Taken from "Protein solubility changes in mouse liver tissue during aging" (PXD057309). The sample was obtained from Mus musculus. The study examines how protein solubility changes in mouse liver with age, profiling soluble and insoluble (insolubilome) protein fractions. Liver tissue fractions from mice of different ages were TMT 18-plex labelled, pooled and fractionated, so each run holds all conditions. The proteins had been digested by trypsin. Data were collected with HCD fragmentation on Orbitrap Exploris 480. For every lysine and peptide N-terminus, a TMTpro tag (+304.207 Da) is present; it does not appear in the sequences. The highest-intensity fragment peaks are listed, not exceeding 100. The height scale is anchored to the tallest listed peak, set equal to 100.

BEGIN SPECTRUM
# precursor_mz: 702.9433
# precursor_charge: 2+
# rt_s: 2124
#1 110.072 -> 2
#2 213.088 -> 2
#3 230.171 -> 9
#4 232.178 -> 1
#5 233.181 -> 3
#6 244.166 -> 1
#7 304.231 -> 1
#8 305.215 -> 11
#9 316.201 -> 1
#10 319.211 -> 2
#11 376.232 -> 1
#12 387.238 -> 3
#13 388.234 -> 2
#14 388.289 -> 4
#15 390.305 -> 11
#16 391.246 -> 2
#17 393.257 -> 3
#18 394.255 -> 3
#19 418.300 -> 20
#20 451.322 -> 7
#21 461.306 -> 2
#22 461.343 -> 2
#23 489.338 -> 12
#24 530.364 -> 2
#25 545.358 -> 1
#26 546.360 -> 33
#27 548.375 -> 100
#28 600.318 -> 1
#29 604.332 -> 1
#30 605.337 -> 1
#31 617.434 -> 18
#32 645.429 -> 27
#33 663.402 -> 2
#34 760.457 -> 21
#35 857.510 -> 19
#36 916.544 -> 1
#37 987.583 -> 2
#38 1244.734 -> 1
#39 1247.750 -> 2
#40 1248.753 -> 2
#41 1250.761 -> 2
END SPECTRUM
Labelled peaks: 451.322: y1 +K | 548.375: y2 +P | 663.402: y3 +D | 760.457: y4 +P | 916.544: y6 +GV | 987.583: y7 +A | 418.300: b1 +L | 489.338: b2 +A | 546.360: b3 +G | 645.429: b4 +V | 857.510: b6 +PD | 530.364: y2-H2O | 390.305: a1 | 461.343: a2 | 617.434: a4 | 213.088: internal-PD | 305.215: intact tag
Candidate: LAGVPDPK
P(correct): 99%
Alternative assignments: n/a
Mods: only the fixed ones
Theoretical neutral mass: 1403.8633 Da
Error: +6.2 ppm
Cleavages seen: 7 of 7
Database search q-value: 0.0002
Protein match: Glycerol-3-phosphate phosphatase (Pgp, Q8CHP8)
Protein positions: 113-120
Neutral mass: 1403.872 Da
Residues whose order the peaks leave open: none